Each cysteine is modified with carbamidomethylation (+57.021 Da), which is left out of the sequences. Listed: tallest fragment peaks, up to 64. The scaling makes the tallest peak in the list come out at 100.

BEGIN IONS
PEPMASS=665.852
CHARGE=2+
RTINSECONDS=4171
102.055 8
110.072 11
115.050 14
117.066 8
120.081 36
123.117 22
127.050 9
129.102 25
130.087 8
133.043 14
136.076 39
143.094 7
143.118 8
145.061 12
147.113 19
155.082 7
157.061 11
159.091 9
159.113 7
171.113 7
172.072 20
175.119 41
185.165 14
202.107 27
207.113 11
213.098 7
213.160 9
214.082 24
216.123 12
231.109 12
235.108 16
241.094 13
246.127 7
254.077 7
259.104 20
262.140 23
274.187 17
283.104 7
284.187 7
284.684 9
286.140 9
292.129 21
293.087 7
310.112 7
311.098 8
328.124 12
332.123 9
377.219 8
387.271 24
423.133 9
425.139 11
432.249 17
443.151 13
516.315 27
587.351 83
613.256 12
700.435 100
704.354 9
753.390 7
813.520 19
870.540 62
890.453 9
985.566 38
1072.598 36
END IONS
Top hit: GGGSSDGLLAEIVR (confidence 0.99)
PTMs: none; Calculated mass: 1329.6888 Da; Explained intensity: 57%; Backbone bonds with an ion: 12 of 13; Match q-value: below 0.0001; Protein match: YbjN domain-containing protein (Esi_0133_0037, D7FJD8); Measured neutral mass: 1329.689 Da
Peak labels: 102.055 = imm E; 115.050 = b2; 117.066 = internal GS-CO; 127.050 = internal GS-H2O; 143.118 = internal GL-CO; 145.061 = internal GS; 171.113 = internal GL; 172.072 = b3; 175.119 = y1; 185.165 = internal IV-CO; 213.160 = internal IV; 231.109 = a4; 241.094 = b4-H2O; 259.104 = b4; 274.187 = y2; 286.140 = internal DGL; 328.124 = b5-H2O; 387.271 = y3; 443.151 = b6-H2O; 516.315 = y4; 587.351 = y5; 613.256 = b8-H2O; 700.435 = y6; 813.520 = y7; 870.540 = y8; 985.566 = y9; 1072.598 = y10

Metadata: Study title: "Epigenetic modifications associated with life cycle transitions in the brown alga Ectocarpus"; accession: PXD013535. Source organism: Ectocarpus siliculosus. Experimental condition: strain: Ec32; material: histones from isolated nuclei; extract: acid-extracted histones, SDS-PAGE gel band, protease digest. Digestion of the proteins employed trypsin. Mass spectrometer Q Exactive HF-X, fragmentation HCD.